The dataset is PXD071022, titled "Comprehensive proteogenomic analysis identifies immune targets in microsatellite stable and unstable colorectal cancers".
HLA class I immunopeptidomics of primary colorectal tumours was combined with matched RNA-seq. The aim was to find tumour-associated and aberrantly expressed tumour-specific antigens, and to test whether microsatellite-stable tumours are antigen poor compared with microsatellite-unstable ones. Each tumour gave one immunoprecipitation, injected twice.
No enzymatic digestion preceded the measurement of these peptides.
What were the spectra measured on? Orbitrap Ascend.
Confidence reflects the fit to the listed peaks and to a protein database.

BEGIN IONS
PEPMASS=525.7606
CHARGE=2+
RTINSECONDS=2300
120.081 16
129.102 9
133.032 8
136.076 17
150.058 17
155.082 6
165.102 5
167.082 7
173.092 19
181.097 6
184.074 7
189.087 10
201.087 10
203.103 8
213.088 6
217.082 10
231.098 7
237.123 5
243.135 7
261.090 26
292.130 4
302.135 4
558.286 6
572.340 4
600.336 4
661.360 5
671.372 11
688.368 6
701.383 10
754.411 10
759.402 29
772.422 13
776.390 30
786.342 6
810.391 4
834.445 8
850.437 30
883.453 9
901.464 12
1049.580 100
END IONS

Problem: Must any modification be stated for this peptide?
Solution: Negative.

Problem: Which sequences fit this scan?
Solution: AETKQLTEM
Posterior probability: 99%

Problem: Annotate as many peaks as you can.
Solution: y7 (850.437) | y2-H2O (261.090) | a2 (173.092) | y1 (150.058) | b7 (772.422) | b8 (901.464) | b6 (671.372) | b2 (201.087) | b7-H2O (754.411) | b8-H2O (883.453) | b5 (558.286) | b3 (302.135)

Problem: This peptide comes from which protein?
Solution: Transcription factor BTF3 (BTF3, P20290), residues 138 to 146.

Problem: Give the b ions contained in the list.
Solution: b2, b3, b5, b6, b7 and b8.

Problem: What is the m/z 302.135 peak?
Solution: You are looking at b3 at m/z 302.135, which corresponds to the first 3 residues (AET), charge 1+.